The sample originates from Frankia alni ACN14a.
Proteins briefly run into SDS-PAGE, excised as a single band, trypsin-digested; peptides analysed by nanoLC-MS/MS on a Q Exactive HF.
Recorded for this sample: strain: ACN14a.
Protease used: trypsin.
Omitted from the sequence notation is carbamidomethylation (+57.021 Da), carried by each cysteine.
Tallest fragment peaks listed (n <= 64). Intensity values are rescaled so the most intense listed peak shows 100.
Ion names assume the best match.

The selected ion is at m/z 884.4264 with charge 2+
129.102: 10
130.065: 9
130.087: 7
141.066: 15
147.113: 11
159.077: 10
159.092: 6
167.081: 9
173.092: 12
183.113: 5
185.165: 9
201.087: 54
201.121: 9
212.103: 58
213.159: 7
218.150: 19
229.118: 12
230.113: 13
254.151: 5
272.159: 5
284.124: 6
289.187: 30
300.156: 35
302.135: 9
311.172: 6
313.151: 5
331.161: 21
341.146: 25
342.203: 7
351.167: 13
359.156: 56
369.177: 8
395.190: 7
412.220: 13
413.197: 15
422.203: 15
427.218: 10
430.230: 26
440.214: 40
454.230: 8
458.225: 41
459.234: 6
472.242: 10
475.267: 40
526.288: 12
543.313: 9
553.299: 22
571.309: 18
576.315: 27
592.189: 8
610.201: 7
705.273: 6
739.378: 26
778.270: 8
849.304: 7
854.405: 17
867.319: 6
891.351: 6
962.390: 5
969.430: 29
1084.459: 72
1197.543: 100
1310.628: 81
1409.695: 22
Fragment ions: y1 +K at 147.113; y2 +A at 218.150; y3 +A at 289.187; y4 +W at 475.267; y5 +T at 576.315; y6 +Y at 739.378; y7 +D at 854.405; y8 +D at 969.430; y9 +D at 1084.459; y10 +L at 1197.543; y11 +I at 1310.628; y12 +V at 1409.695; b2 +GT at 159.077; b3 +A at 230.113; b4 +E at 359.156; b5 +V at 458.225; b6 +I at 571.309; y1-H2O at 129.102; y1-NH3 at 130.087; y2-NH3 at 201.121; y3-NH3 at 272.159; b2-H2O at 141.066; b3-H2O at 212.103; b4-H2O at 341.146; b5-H2O at 440.214; b6-H2O at 553.299; a4 at 331.161; a5 at 430.230; a6 at 543.313; int(TA) at 173.092; int(VI-CO) at 185.165; int(AE) at 201.087; int(VI) at 213.159; int(EV) at 229.118; int(TAE-H2O) at 284.124; int(AEV) at 300.156; int(TAE) at 302.135; int(EVI) at 342.203; imm W at 159.092
Rank 1: GTAEVILDDDYTWAAK - 0.99
Molecular formula: C79H118N18O28 | Calculated monoisotopic mass: 1766.8363 Da | Precursor error: +1.1 ppm | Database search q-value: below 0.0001 | Protein's organism: Frankia alni | Stretches of unproven order: G1-T2